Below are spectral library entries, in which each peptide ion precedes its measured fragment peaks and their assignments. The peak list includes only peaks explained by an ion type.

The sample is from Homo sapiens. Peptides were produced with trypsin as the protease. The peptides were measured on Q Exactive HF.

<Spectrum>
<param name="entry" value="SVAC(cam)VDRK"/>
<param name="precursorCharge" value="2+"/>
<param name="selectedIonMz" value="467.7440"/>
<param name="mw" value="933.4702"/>
<data>
<Peak m_z="84.081" rel="107" ann="Imm-K-NH3"/>
<Peak m_z="129.102" rel="214" ann="y1-H2O"/>
<Peak m_z="147.112" rel="114" ann="y1"/>
<Peak m_z="159.113" rel="999" ann="a2"/>
<Peak m_z="187.107" rel="372" ann="b2"/>
<Peak m_z="303.213" rel="76" ann="y2"/>
<Peak m_z="374.691" rel="176" ann="y6(2+)"/>
<Peak m_z="418.240" rel="63" ann="y3"/>
<Peak m_z="517.309" rel="72" ann="y4"/>
<Peak m_z="677.339" rel="89" ann="y5"/>
<Peak m_z="748.378" rel="237" ann="y6"/>
</data>
</Spectrum>
Confidence: 0.99